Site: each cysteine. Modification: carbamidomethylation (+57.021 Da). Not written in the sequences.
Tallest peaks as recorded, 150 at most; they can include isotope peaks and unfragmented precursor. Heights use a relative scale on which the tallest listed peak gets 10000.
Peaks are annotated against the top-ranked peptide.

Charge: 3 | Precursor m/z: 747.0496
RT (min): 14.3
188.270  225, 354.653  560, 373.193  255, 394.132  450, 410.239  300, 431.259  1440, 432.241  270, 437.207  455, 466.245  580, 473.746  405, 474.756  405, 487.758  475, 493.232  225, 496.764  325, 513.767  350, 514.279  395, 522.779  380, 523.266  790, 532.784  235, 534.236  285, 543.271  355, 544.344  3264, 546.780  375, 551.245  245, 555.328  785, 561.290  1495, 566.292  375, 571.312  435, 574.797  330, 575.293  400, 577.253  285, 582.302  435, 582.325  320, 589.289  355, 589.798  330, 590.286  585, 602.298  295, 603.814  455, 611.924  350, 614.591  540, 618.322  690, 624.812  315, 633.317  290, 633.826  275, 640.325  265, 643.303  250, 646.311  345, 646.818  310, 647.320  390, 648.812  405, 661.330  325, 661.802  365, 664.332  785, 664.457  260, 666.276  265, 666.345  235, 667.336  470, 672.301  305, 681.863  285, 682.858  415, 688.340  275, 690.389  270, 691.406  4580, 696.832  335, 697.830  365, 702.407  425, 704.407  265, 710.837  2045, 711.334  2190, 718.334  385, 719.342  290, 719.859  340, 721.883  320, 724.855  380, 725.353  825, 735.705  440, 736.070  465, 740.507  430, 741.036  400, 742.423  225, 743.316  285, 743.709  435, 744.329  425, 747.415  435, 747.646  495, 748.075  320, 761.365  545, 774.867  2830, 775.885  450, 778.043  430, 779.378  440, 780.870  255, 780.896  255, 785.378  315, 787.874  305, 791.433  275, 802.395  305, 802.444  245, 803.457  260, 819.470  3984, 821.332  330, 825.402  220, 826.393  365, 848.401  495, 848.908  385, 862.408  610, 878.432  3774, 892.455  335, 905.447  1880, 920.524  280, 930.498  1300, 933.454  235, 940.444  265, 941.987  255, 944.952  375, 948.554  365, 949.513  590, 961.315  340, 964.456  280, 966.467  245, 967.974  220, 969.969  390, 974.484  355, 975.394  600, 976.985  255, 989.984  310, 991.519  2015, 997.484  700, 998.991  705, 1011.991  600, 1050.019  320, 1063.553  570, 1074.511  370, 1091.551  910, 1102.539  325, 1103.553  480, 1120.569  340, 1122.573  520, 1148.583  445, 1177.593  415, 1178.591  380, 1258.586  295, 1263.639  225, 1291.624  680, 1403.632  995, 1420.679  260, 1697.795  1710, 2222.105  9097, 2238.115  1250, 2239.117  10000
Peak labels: none
Plausible peptides: no reliable match
Measured neutral mass: 2238.127 Da

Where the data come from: Enzyme used for proteolysis: trypsin. Spectra were recorded on timsTOF Pro using CID fragmentation.